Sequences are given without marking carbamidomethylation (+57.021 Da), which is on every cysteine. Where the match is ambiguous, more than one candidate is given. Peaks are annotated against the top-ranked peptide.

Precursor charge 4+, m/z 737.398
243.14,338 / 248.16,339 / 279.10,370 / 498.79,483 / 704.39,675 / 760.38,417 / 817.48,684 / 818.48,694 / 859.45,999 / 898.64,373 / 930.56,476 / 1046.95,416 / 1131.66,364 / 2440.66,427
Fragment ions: 248.16 (y(2)+ +TK), 704.39 (y(6)+), 817.48 (y(7)+ +L), 930.56 (y(8)+ +L), 279.10 (b(2)+ +YD), 760.38 (b(7)+), 859.45 (b(8)+ +V), 818.48 (y(7)+ isotope)
Likeliest peptide: YDLPASLVILSESNEVANTLLTQQVTK, probability 0.90
Backbone bonds with an ion: 7 of 26; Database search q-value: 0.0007; Protein's organism: Nematostella vectensis; Order taken from the database: Y1-D2, L3-L7, I9-T19, T22-V25, T26-K27

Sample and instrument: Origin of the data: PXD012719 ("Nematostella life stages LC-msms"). Organism of origin: Nematostella vectensis. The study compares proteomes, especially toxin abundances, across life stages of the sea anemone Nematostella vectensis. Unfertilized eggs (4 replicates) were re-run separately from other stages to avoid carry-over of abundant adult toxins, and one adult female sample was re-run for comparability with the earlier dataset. The peptides result from digestion with trypsin. Mass spectrometer used: Q Exactive. These are deconvoluted peaks, so an ion of higher charge, the precursor included, can appear at its 1+ m/z.